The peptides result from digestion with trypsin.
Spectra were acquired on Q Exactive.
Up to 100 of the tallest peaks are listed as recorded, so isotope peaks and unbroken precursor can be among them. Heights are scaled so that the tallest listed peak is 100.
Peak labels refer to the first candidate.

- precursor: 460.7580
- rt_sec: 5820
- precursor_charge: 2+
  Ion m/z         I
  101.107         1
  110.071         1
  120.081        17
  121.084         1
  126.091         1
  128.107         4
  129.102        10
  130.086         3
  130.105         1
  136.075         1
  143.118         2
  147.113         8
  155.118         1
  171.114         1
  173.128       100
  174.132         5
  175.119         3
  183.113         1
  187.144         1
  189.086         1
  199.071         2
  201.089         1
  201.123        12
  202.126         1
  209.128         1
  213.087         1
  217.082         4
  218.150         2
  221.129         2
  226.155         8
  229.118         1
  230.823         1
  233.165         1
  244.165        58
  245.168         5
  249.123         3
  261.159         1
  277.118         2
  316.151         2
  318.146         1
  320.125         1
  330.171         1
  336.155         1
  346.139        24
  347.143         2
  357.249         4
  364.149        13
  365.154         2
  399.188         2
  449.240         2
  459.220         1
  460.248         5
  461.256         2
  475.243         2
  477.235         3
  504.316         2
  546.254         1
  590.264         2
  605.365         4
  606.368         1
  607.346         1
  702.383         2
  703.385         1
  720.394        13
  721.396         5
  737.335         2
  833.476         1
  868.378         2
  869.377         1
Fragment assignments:
147.113	y1+ +K
244.165	y2+ +P
357.249	y3+ +I
504.316	y4+ +F
605.365	y5+ +T
720.394	y6+ +D
833.476	y7+ +L
201.123	b2+ +SL
316.151	b3+ +D
129.102	y1-H2O+
130.086	y1-NH3+
226.155	y2-H2O+
702.383	y6-H2O+
183.113	b2-H2O+
399.188	b4-H2O+
546.254	b5-H2O+
173.128	a2+
189.086	internal DT-CO
199.071	internal DT-H2O
217.082	internal DT
221.129	internal TF-CO
229.118	internal LD
233.165	internal FI-CO
249.123	internal TF
261.159	internal FI
346.139	internal DTF-H2O
364.149	internal DTF
477.235	internal LDTF
101.107	immonium K
120.081	immonium F
121.084	immonium F M+1
130.105	y1-H2O+ M+1
174.132	a2+ M+1
202.126	b2+ M+1
245.168	y2+ M+1
347.143	internal DTF-H2O M+1
365.154	internal DTF M+1
606.368	y5+ M+1
703.385	y6-H2O+ M+1
721.396	y6+ M+1
Candidate sequences: {"SLDTFIPK": 0.99}
Modified residues: none
Formula: C43H69N9O13
Theoretical neutral mass: 919.5015 Da
Precursor error: -0.0 ppm
Bonds covered: 7 of 7
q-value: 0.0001
Neutral mass: 919.501 Da